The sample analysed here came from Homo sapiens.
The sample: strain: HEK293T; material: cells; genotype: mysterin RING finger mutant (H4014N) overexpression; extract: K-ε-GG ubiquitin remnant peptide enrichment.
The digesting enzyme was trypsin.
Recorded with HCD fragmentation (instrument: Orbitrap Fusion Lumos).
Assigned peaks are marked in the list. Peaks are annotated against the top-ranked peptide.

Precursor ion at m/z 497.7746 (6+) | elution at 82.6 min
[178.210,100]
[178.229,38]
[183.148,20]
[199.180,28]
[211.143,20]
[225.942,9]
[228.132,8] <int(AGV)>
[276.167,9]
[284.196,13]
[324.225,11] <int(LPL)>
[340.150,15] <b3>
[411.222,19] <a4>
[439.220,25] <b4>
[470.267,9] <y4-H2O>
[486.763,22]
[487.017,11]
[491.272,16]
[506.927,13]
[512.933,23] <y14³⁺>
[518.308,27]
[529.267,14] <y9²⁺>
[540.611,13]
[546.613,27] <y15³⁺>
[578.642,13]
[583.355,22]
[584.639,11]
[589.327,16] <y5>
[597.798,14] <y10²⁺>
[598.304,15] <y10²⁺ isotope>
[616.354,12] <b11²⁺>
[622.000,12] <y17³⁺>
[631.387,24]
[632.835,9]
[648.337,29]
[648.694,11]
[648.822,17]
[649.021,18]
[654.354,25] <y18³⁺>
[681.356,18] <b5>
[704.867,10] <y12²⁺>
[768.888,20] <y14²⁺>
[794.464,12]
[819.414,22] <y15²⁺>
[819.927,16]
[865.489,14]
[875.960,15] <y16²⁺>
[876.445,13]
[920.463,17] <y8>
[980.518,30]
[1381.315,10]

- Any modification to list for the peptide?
  Yes. On the peptide: cyclisation to pyroglutamate on the N-terminus and a diglycine remnant of ubiquitin on K5.

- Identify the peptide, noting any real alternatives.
    [Gln->pyro-Glu]-QDLVK[GG]AGVLPLLTGAITHHGHHTDVVR (confidence 0.99)

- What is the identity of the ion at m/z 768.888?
  The identity of the m/z 768.888 peak is y14²⁺: the last 14 residues (GAITHHGHHTDVVR), charge 2+.

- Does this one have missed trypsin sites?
  No missed sites.